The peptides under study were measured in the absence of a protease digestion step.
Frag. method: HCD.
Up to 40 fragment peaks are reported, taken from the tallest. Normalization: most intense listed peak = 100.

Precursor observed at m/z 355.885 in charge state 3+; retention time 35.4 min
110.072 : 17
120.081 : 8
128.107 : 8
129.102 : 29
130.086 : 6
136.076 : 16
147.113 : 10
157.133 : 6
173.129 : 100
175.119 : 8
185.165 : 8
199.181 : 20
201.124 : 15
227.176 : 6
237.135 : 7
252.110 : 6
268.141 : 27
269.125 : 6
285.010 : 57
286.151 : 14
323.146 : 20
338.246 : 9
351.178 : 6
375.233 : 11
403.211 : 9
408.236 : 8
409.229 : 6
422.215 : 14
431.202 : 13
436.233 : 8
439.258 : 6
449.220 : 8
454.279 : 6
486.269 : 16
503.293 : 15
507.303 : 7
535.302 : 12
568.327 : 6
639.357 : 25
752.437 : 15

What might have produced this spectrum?
TVILANHVAK
Estimated confidence: secure, 99%

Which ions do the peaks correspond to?
* 110.072 = imm. H
* 129.102 = y1-H2O
* 130.086 = y1-NH3
* 147.113 = y1
* 173.129 = a2
* 201.124 = b2
* 323.146 = int ANH
* 351.178 = int NHV
* 422.215 = int ANHV
* 436.233 = int LANH
* 454.279 = y4
* 568.327 = y5
* 639.357 = y6
* 752.437 = y7

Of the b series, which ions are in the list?
b2.

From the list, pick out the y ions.
y1, y4, y5, y6 and y7.